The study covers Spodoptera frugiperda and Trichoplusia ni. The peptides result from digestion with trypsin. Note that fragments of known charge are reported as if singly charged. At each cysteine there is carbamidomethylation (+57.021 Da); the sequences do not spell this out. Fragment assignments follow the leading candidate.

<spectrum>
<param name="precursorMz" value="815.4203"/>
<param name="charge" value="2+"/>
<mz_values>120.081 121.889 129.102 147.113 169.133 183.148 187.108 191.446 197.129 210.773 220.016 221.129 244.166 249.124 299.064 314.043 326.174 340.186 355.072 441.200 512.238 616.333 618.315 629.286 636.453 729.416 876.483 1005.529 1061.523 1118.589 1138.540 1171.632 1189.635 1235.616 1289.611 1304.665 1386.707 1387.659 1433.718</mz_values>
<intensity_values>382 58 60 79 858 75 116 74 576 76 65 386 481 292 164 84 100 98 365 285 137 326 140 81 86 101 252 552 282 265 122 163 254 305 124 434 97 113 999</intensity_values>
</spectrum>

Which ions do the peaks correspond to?
y1 at 147.11 | y2 at 244.17 | y5 at 616.33 | y6 at 729.42 | y7 at 876.48 | y8 at 1005.53 | y11 at 1304.67 | y12 at 1433.72 | b2 at 197.13 | b3 at 326.17 | b4 at 441.20 | b5 at 512.24 | y1-H2O at 129.10 | y10-H2O at 1171.63 | a2 at 169.13 | Imm-F at 120.08

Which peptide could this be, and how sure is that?
PVEDALEFIKDEPK (prob. 99%)